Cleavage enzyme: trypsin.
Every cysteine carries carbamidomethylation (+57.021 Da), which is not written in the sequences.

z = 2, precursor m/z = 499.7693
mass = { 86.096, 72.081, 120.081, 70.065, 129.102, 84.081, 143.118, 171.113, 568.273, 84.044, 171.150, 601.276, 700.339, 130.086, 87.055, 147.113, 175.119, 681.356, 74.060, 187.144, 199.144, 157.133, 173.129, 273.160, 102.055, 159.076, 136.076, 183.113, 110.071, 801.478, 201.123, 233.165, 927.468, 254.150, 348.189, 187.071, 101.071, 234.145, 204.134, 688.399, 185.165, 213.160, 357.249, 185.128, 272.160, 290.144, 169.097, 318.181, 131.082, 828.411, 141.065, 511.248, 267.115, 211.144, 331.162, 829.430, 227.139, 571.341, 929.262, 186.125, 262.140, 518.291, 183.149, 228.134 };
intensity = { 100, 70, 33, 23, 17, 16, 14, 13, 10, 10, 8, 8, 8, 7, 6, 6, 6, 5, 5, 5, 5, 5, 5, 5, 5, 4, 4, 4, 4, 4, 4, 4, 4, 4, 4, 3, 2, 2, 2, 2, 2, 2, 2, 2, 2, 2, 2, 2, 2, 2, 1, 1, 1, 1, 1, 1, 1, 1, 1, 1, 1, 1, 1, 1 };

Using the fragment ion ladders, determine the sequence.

The precursor has m/z 499.7693 and charge 2+, which gives a neutral mass of 997.524 Da.

y series, read from the C-terminus, starting from water plus a proton (19.018):
y1 147.113: +128.095 = K
y2 234.145: +87.032 = S
y3 348.189: +114.044 = N
y4 511.248: +163.059 = Y
y5 568.273: +57.025 = G
y6 681.356: +113.083 = L/I
Remainder from the last y ion to MH+: 317.18 = a stretch that the mass alone does not identify

With a proton (1.007) as the starting point, the b ladder from the N-terminus reads:
b2 171.113: +170.106 = a gap (could be A + V, or G + L/I, in either order)
b3 318.181: +147.068 = F

Sequence with mass gaps: {170.106}FLGYNSK. L stands for leucine or isoleucine, which have the same mass.

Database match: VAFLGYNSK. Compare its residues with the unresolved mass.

Gap 170.106 -> VA (170.106)
Calculated mass 997.523 Da; observed 997.524 Da.

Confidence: very strong, 99%
Peak annotations:
ion	m/z
imm(V)	72.081
imm(K-NH3)	84.081
imm(L/I)	86.096
imm(N)	87.055
imm(F)	120.081
y1-H2O	129.102
y1-NH3	130.086
imm(Y)	136.076
a2	143.118
y1	147.113
b2	171.113
y2	234.145
b3	318.181
y3-NH3	331.162
y3	348.189
y4	511.248
y5	568.273
y6	681.356